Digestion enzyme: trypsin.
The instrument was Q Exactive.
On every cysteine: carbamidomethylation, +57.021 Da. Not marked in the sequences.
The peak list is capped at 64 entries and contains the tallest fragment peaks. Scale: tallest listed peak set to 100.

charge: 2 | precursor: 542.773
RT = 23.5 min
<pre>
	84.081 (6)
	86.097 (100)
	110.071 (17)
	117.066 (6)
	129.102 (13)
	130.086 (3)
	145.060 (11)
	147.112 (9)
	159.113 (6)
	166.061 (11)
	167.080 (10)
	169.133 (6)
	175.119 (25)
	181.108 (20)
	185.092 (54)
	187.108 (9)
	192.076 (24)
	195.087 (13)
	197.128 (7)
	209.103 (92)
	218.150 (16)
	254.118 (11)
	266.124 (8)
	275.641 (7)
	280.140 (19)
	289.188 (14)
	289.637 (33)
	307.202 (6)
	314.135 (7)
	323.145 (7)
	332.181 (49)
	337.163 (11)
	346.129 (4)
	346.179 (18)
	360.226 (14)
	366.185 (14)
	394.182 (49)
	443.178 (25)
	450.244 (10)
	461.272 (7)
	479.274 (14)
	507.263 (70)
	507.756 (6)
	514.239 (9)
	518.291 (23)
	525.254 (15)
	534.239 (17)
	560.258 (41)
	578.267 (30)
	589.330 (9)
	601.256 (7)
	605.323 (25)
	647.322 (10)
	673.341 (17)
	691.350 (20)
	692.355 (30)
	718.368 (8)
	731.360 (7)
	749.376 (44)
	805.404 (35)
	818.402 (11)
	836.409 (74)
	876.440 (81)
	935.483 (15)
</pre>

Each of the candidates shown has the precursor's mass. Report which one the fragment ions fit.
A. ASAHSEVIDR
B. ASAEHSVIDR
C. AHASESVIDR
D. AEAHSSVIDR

Best fit: C

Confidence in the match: high
Interpreted peaks: 175.119 y1; 589.330 y5; 718.368 y6; 805.404 y7; 876.440 y8; 209.103 b2; 280.140 b3; 181.108 a2; 86.097 Imm-L/I; 110.071 Imm-H